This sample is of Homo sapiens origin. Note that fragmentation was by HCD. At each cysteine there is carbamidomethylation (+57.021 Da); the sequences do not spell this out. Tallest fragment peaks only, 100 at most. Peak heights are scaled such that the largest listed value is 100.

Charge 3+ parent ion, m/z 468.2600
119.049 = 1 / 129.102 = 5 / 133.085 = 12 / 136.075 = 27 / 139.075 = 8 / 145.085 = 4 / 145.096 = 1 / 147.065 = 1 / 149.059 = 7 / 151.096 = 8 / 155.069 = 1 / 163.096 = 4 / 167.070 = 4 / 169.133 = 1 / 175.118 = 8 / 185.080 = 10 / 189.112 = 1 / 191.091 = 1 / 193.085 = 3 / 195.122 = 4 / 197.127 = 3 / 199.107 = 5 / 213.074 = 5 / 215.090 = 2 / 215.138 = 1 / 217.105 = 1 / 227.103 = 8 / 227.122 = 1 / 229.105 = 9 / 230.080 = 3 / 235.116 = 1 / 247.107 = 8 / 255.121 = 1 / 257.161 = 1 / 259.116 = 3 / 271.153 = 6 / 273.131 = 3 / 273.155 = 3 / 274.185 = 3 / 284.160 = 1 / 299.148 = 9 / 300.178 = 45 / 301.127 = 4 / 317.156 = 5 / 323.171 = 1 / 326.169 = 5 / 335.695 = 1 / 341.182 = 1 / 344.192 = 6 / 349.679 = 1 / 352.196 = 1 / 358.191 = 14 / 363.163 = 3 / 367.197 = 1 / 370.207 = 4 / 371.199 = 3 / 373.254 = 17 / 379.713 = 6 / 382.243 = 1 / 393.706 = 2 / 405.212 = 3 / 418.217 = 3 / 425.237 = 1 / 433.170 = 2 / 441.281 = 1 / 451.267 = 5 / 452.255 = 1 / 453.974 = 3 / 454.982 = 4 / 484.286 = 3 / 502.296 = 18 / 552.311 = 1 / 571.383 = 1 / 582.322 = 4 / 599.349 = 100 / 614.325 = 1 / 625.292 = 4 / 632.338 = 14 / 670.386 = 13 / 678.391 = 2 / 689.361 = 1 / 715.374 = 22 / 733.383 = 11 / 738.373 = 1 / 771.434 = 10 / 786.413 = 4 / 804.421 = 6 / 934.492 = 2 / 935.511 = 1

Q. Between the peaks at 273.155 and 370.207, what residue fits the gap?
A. The interval measures 97.052 and matches proline (P), residue mass 97.053.

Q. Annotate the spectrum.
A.
175.118: y1 +R
274.185: y2 +V
373.254: y3 +V
502.296: y4 +E
599.349: y5 +P
300.178: y5²⁺
670.386: y6 +A
335.695: y6²⁺
771.434: y7 +T
934.492: y8 +Y
273.155: b3 +KGS
370.207: b4 +P
632.338: b6 +VY
733.383: b7 +T
367.197: b7²⁺
804.421: b8 +A
257.161: y2-NH3
484.286: y4-H2O
582.322: y5-NH3
352.196: b4-H2O
451.267: b5-H2O
614.325: b6-H2O
715.374: b7-H2O
358.191: b7-H2O²⁺
786.413: b8-H2O
393.706: b8-H2O²⁺
169.133: internal PV-CO
197.127: internal PV
199.107: internal PE-CO
227.103: internal PE
284.160: internal SPV
326.169: internal PEV
341.182: internal GSPV
425.237: internal PEVV
136.075: immonium Y

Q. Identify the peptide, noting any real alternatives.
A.
1) KGSPVYTAPEVVR (confidence 99%)

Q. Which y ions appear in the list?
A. y1, y2, y3, y4, y5, y6, y7 and y8.

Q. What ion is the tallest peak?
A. The peak at m/z 599.349 comes from y5, that is, the last 5 residues (PEVVR), charge 1+.

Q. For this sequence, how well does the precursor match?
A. Calculation gives m/z 468.2611, hence an error of -2.5 ppm.